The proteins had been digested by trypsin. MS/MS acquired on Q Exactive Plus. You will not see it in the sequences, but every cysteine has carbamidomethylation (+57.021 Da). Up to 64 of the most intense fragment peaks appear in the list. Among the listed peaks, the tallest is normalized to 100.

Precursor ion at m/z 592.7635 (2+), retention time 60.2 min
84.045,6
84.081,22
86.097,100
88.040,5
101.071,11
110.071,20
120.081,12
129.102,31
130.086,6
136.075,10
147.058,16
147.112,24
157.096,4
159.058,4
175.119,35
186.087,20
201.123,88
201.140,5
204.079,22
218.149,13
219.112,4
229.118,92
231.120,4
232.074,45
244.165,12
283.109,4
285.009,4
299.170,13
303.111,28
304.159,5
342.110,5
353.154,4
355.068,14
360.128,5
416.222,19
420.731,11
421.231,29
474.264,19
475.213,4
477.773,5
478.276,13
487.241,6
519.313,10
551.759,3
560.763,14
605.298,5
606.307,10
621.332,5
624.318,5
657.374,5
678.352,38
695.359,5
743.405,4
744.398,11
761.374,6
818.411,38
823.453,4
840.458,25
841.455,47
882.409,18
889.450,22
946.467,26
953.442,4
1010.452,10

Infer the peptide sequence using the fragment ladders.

For precursor m/z 592.7635 and charge 2+: neutral mass 1183.512 Da.

In the y series, reading runs from the C-terminus and begins at water plus a proton (19.018):
y1 175.119: +156.101 = R
y2 304.159: +129.040 = E
y4 474.264: +170.105 = a gap, perhaps A + V, or G + L/I
y5 621.332: +147.068 = F
y6 678.352: +57.020 = G
y8 882.409: +204.057 = a gap, perhaps G + M(+15.99)
y9 953.442: +71.033 = A
y10 1010.452: +57.010 = G
Mass difference, last y ion to MH+: 174.07 = a gap consistent with S + S

Reading from the N-terminal end, the b series starts at a proton (1.007):
b2 232.074: +231.067 = a gap, perhaps A + C(+57.02)
b3 303.111: +71.037 = A
b4 360.128: +57.017 = G

b 360.128 plus y 678.352 differs from the neutral mass plus two protons by 147.05 = M(+15.99)

Partial sequence: (174.07 Da)GAGM[Oxidation]GF(170.105 Da)ER.

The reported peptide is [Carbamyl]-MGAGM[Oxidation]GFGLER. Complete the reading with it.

174.07: [Carbamyl]-M, 174.046 by calculation
170.105: GL, 170.106 by calculation
Whole peptide: calculated 1183.511 Da, measured 1183.512.

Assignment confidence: 90%
Explained peaks: 84.045 (imm. E-H2O) | 86.097 (imm. L/I) | 120.081 (imm. F) | 147.058 (a_1) | 175.119 (y_1) | 186.087 (internal GAG) | 204.079 (a_2) | 232.074 (b_2) | 303.111 (b_3) | 304.159 (y_2) | 360.128 (b_4) | 474.264 (y_4) | 560.763 (parent-CH4SO++) | 621.332 (y_5) | 678.352 (y_6) | 818.411 (y_8-CH4SO) | 882.409 (y_8) | 889.450 (y_9-CH4SO) | 946.467 (y_10-CH4SO) | 953.442 (y_9) | 1010.452 (y_10)